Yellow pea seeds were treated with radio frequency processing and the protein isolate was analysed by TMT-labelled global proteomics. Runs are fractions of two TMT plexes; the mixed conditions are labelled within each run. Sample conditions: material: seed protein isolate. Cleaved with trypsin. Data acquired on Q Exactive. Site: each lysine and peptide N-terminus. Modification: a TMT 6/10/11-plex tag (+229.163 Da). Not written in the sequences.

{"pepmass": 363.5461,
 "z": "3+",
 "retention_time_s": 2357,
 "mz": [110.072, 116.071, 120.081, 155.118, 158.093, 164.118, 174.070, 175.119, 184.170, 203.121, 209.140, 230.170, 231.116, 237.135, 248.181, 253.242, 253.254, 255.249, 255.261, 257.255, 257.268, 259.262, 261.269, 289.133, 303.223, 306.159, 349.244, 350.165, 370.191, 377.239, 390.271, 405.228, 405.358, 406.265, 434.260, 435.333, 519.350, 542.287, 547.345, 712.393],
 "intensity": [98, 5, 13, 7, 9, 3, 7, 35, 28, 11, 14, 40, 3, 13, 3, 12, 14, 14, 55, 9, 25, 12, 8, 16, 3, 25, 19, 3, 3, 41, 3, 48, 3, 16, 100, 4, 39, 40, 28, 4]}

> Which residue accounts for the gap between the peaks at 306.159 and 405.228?
Observed 99.069, residue mass 99.068, matched to valine (V).

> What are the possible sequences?
- FGIHVMR	99%

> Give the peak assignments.
y(1) 175.119; y(2) 306.159; y(3) 405.228; y(4) 542.287; y(6) 712.393; b(1) 377.239; b(2) 434.260; b(3) 547.345; y(1)-NH3 158.093; y(2)-NH3 289.133; a(1) 349.244; a(2) 406.265; a(3) 519.350; internal VM-CO 203.121; internal HV-CO 209.140; internal VM 231.116; internal HV 237.135; immonium H 110.072; immonium F 120.081; whole tag 230.170

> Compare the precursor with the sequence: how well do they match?
Theoretical m/z = 363.5461, thus error = +0.1 ppm.

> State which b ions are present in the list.
b1, b2 and b3.

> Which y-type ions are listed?
y1, y2, y3, y4 and y6.